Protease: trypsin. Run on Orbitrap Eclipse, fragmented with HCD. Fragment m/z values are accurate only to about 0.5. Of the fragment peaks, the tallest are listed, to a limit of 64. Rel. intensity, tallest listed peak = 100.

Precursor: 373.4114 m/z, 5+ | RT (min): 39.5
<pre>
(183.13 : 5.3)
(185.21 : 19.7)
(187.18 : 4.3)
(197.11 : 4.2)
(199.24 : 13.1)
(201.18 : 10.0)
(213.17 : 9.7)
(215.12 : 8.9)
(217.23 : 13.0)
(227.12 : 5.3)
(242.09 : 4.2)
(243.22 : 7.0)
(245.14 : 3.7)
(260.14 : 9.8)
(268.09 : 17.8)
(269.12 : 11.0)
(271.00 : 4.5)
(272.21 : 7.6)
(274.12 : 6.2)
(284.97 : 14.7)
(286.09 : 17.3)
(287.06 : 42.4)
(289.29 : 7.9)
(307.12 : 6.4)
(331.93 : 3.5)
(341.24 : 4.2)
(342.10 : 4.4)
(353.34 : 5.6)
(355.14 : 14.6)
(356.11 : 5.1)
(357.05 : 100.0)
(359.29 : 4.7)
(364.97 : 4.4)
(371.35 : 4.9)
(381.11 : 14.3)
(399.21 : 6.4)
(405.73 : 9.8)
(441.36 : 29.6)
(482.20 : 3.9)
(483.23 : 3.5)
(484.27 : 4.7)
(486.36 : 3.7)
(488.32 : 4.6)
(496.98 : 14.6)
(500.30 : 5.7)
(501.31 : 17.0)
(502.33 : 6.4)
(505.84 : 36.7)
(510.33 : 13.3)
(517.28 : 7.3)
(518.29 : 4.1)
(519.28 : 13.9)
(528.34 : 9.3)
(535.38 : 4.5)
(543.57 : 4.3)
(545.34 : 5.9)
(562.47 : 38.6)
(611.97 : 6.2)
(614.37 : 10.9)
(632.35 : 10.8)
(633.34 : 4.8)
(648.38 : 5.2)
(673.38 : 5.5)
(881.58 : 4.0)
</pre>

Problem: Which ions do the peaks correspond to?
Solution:
268.09 → b2-H2O
286.09 → b2
307.12 → y2
381.11 → b3-H2O
399.21 → b3
405.73 → y6++
441.36 → y7++
496.98 → y8-H2O++
505.84 → y8++
510.33 → b4-H2O
517.28 → y4
528.34 → b4
562.47 → y9++
611.97 → y10++
673.38 → y5
881.58 → y7

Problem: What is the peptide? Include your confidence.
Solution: ERLELVLEAHRPIC[+57.0215]K
Confidence: 0.99

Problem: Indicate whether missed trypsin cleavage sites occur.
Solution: Missed cleavages: 1; C-terminal to R2.